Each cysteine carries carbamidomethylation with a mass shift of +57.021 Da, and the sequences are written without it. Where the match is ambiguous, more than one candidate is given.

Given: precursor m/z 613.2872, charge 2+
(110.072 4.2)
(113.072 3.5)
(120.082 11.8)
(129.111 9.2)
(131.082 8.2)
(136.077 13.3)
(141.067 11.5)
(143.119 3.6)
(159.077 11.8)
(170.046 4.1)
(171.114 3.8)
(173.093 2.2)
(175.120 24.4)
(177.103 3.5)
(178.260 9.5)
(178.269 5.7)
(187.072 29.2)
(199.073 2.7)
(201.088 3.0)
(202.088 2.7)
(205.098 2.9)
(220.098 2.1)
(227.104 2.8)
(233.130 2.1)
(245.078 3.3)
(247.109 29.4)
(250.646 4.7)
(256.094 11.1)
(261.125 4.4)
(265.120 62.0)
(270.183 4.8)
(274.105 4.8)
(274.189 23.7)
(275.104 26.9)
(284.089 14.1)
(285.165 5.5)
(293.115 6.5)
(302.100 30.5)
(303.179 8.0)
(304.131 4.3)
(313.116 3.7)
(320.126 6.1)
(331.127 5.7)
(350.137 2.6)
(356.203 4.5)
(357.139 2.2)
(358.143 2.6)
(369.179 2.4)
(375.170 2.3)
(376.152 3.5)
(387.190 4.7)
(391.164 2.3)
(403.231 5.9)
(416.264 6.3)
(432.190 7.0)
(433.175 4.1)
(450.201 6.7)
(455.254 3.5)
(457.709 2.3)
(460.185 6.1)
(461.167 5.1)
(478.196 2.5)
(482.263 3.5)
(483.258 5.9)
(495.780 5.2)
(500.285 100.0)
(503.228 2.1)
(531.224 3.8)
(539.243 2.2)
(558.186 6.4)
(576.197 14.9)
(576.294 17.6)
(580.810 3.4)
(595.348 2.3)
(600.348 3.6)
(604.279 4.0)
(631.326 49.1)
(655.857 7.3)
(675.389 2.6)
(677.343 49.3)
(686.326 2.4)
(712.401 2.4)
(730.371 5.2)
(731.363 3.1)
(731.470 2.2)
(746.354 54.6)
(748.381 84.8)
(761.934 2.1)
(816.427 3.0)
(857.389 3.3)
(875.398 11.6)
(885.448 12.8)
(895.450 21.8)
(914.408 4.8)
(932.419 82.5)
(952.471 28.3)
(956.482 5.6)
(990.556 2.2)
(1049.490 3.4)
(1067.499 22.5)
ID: GTDGFATCLQR
Reliability: 0.99
Next best: -
Modifications: only the fixed ones
Chemical formula: C50H80N16O18S
Calculated monoisotopic mass: 1224.5557 Da
Error: +3.4 ppm
Explained intensity: 33%
Bond coverage: 9 of 10
Observed mass: 1224.560 Da
Peak assignments: y1 = 175.120; y2 = 303.179; y3 = 416.264; y4 = 576.294; y5 = 677.343; y6 = 748.381; y7 = 895.450; y8 = 952.471; y9 = 1067.499; b2 = 159.077; b3 = 274.105; b4 = 331.127; b5 = 478.196; y6-H2O = 730.371; y9-H2O = 1049.490; b2-H2O = 141.067; b3-H2O = 256.094; b4-H2O = 313.116; b5-H2O = 460.185; b6-H2O = 531.224; a2 = 131.082; a5 = 450.201; prec-H2O^2+ = 604.279; int(DGF) = 320.126; int(TCL) = 375.170; int(DGFA) = 391.164; int(TCLQ) = 503.228; imm(F) = 120.082

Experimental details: Sample source (organism): Rhizobium etli CFN 42. Proteins were cut into peptides with trypsin. Acquisition details: instrument LTQ, fragmentation HCD.